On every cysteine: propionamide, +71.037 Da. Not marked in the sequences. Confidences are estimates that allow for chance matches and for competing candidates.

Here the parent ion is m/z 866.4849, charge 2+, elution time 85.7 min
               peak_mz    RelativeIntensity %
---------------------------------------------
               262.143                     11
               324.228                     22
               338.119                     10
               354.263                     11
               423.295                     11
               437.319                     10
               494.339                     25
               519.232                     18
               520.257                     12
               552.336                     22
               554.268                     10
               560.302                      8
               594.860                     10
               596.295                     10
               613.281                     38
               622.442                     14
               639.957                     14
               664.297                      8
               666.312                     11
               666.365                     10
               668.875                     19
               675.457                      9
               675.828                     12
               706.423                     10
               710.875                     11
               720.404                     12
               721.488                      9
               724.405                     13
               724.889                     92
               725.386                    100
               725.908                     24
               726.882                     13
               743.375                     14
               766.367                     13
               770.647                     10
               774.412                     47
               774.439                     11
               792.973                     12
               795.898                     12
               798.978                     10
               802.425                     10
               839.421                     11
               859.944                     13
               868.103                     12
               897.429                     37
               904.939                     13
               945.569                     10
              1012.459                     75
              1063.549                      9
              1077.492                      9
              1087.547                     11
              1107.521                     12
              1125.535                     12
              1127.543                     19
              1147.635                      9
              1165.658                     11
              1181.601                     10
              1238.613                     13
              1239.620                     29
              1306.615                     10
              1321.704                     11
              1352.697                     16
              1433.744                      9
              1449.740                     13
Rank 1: AIVPILLDANVSTYDK (0.99)
Theoretical neutral mass: 1730.9455 Da
Matched intensity: 47%
Cleavages seen: 8 of 15
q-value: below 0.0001
Protein's organism: Homo sapiens
Observed mass: 1730.955 Da
Order not fixed by the main ion series: A1-I2, P4-I5, A9-V11, S12-Y14, D15-K16
Fragment matches: y_2+ = 262.143, internal PIL = 324.228, internal IVPI = 423.295, b_5+ = 494.339, internal PILLD = 552.336, y_10-H2O++ = 554.268, y_5+ = 613.281, y_13++ = 724.889, y_13++ iso1 = 725.386, y_14++ = 774.412, y_8+ = 897.429, y_9+ = 1012.459, y_10-H2O+ = 1107.521, y_10+ = 1125.535, y_11+ = 1238.613

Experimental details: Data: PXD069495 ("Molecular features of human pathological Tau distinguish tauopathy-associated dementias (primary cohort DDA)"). Sample: Homo sapiens. The sample: material: cerebral cortex; clinical group: Alzheimer disease; extract: sarkosyl-insoluble fraction. Digestion enzyme: trypsin. Analysis was carried out on timsTOF Pro.